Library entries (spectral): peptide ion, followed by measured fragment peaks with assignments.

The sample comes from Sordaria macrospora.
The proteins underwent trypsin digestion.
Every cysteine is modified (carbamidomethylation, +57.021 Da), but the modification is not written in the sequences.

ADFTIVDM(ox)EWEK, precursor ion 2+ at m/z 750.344
110.070; 45
120.081; 947 imm(F)
126.443; 36
126.466; 70
126.482; 47
129.102; 269 y1-H2O
130.065; 26
130.086; 160 y1-NH3
136.076; 252
141.066; 69
143.118; 148
147.113; 259 y1
159.076; 44 a2
159.092; 98 imm(W)
171.077; 26
171.112; 28
173.128; 486
175.119; 194
183.150; 29
185.092; 53
185.165; 235 IV-CO internal
187.072; 117 b2
187.144; 206 TI-CO internal
196.526; 180
197.128; 72 TI-H2O internal
201.123; 236
201.350; 27
203.102; 48
213.160; 112 IV internal
214.119; 44
215.139; 162 TI internal
221.128; 74 FT-CO internal
231.113; 148 FT-H2O internal
235.109; 48
244.875; 26
249.124; 152 FT internal
257.124; 32
258.145; 280 y2-H2O
262.146; 29
276.155; 76 y2
286.140; 66
301.791; 94
334.140; 145 b3
344.195; 35
346.141; 69
347.193; 35
383.190; 38
390.164; 46
392.109; 41 DM(ox)E internal
399.166; 139
417.177; 492 b4-H2O
435.187; 324 b4
462.236; 213 y3
473.167; 38
491.176; 53
530.263; 159 b5-H2O
576.254; 60
674.311; 175 y5-CH4SO
704.362; 161
738.312; 240 y5
752.318; 45
789.336; 245 y6-CH4SO
853.336; 469 y6
867.365; 69
888.405; 654 y7-CH4SO
952.409; 1000 y7
1001.490; 260 y8-CH4SO
1013.436; 59
1064.462; 74
1065.490; 667 y8
1102.532; 188
1128.465; 80
1129.460; 243
1166.532; 256 y9
1235.552; 95
1299.586; 116
ID confidence: 0.90

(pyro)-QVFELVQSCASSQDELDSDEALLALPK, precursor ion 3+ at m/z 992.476
204.130; 139
225.150; 19
228.132; 19 VQ internal
244.166; 711 y2
245.076; 63 DE internal
277.118; 719 FE internal
301.843; 29
303.203; 34
319.110; 18
330.178; 28 a3
332.108; 21 SDE internal
338.209; 25
340.147; 22
357.249; 375 y3
358.174; 397 b3
359.103; 25
390.203; 186 FEL internal
428.287; 154 y4
430.138; 23
451.303; 86
459.226; 50 a4
487.218; 1000 b4
534.197; 21
541.369; 128 y5
544.338; 27
572.306; 49 a5
582.285; 29 b5-H2O
590.417; 21
600.302; 833 b5
613.334; 23
631.245; 24
649.215; 22
654.457; 101 y6
699.375; 238 b6
700.366; 131
725.489; 82 y7
815.379; 63
854.522; 41 y8
915.461; 49
928.460; 37
969.553; 53 y9
970.575; 43
1056.594; 187 y10
1057.582; 109
1099.628; 46
1171.629; 379 y11
1284.686; 125 y12
1358.317; 26
1413.719; 64 y13
1528.741; 55
1529.759; 59
1743.846; 33 y16
1744.886; 31
2369.806; 31
ID confidence: 0.99

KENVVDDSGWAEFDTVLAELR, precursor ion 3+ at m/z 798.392
173.088; 26
173.129; 23 TV-CO internal
175.119; 128 y1
184.060; 13
186.122; 13
187.086; 52
199.071; 15 DT-H2O internal
201.087; 107 AE internal
201.122; 13 TV internal
216.112; 12 GW-CO internal
217.081; 18 DT internal
231.112; 32
240.133; 13 b2-H2O
244.110; 24 GW internal
249.123; 17 EF-CO internal
258.148; 14 b2
259.108; 32 EF-H2O internal
263.103; 25 FD internal
271.177; 35 y2-NH3
277.117; 15 EF internal
288.203; 322 y2
314.171; 22 VVD internal
316.154; 12
331.138; 12 SGW internal
346.140; 97 FDT-H2O internal
348.154; 18 AEF internal
355.161; 14 b3-NH3
364.150; 39 FDT internal
372.190; 15 b3
374.133; 24
382.211; 10
417.245; 178 y3
443.260; 22 a4
453.246; 12 b4-H2O
454.229; 13 b4-NH3
457.173; 47
471.257; 133 b4
475.182; 27
488.283; 502 y4
533.199; 14
542.173; 11
542.326; 26 a5
552.263; 12
553.297; 22 b5-NH3
556.238; 16
561.197; 34
570.325; 188 b5
574.244; 14
584.344; 13 y5-NH3
601.367; 1000 y5
632.242; 17
660.258; 10
685.310; 25
685.350; 100 b6
700.434; 348 y6
731.313; 18
761.277; 22
800.385; 78 b7
801.488; 488 y7
861.343; 15
887.405; 53 b8
898.492; 45 y8-H2O
916.512; 825 y8
926.411; 46 b9-H2O
944.430; 459 b9
1045.559; 122 y9-H2O
1063.578; 665 y9
1072.484; 85
1102.491; 80
1102.515; 31 a10
1113.486; 29 b10-NH3
1130.508; 356 b10
1174.604; 82 y10-H2O
1183.525; 30 b11-H2O
1192.620; 457 y10
1201.549; 261 b11
1245.632; 30
1263.657; 347 y11
1313.559; 18 b12-NH3
1330.598; 364 b12
1676.674; 18
ID confidence: 0.99

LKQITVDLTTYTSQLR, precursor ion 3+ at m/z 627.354
133.058; 846
136.076; 385 imm(Y)
140.444; 25
173.129; 394 TV-CO internal
175.120; 196 y1
185.092; 56
185.128; 42
187.071; 236
187.143; 46 IT-CO internal
192.103; 40
197.129; 64 IT-H2O internal
201.124; 369 TV internal
204.098; 441
214.155; 65 QI-CO internal
215.139; 43 IT internal
229.119; 169 DL internal
237.124; 195 TY-CO internal
242.151; 46 QI internal
242.186; 155 b2
246.996; 28
259.093; 29
265.119; 97 TY internal
275.174; 57
276.133; 68
288.203; 70 y2
299.139; 61
300.156; 167
301.840; 98
312.156; 108 DLT-H2O internal
315.132; 58
316.151; 142 TVD internal
325.187; 38
326.169; 40
330.167; 127 DLT internal
341.222; 33
370.244; 89 b3
371.192; 48
388.155; 43
399.977; 33
429.237; 40 ITVD internal
441.199; 61
442.267; 31 QITV internal
459.209; 198
462.203; 40
483.332; 43 b4
485.232; 36
503.229; 24
503.296; 428 y4
547.297; 49
578.284; 28
586.324; 32 y5-H2O
588.260; 40
591.234; 30
595.320; 42
604.342; 1000 y5
685.400; 31
720.278; 37
734.339; 59
749.394; 65 y6-H2O
767.406; 907 y6
787.353; 38
798.472; 215 b7
850.438; 69 y7-H2O
868.454; 780 y7
893.547; 41 b8-H2O
903.358; 59
911.540; 38 b8
920.385; 299
933.479; 215
951.483; 41 y8-H2O
969.490; 278 y8
1082.571; 39 y9
1095.652; 36 b10-H2O
ID confidence: 0.99

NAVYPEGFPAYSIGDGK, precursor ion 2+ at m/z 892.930
126.434; 21
126.457; 34
126.467; 32
126.483; 22
129.102; 32 y1-H2O
131.081; 94
136.076; 123 imm(Y)
141.064; 16
157.041; 16
158.092; 164 a2
159.076; 102
159.091; 42
175.119; 123
183.771; 16
186.087; 355 b2
197.126; 17
198.087; 19
199.106; 23
204.133; 38 y2
216.097; 26
226.118; 77
227.102; 40
240.137; 24
254.148; 28
257.161; 169 a3
261.121; 26
266.747; 23
267.111; 26
267.145; 77 b3-H2O
268.128; 71 b3-NH3
283.176; 28
284.126; 30 PEG internal
285.120; 168
285.155; 1000 b3
288.201; 20
290.144; 22
301.783; 35
303.129; 82
332.162; 21 PAY internal
342.139; 78
356.155; 22
360.148; 20
370.206; 28
371.191; 19
376.182; 75 y4
389.251; 145
398.201; 99
403.195; 99
408.155; 40
416.212; 31
425.177; 245
431.194; 33 b4-NH3
443.187; 267
461.198; 56
502.222; 90
504.277; 235
511.252; 23
528.277; 41
538.258; 128
556.272; 223 y11 2+
566.258; 38
574.281; 29
576.297; 120 y6
577.293; 16
619.300; 128
669.821; 59
701.319; 26
704.308; 55
739.358; 41 y7
762.346; 41
805.379; 157
849.369; 26
862.227; 22
862.404; 984
887.396; 29
890.374; 30
907.451; 510 y9
961.469; 305
1031.479; 37
1048.505; 791
1054.517; 52 y10
1111.525; 108 y11
1112.519; 145 y11 isotope
1135.495; 114
1194.552; 55
1211.574; 961
1212.277; 23
1213.553; 32
1241.594; 37
1320.626; 47
1324.627; 118
1325.386; 18
1325.657; 417
1337.639; 544 y13
1338.642; 655 y13 isotope
1426.699; 199
1465.701; 35
1483.698; 129
1501.698; 257
1540.734; 51
ID confidence: 0.99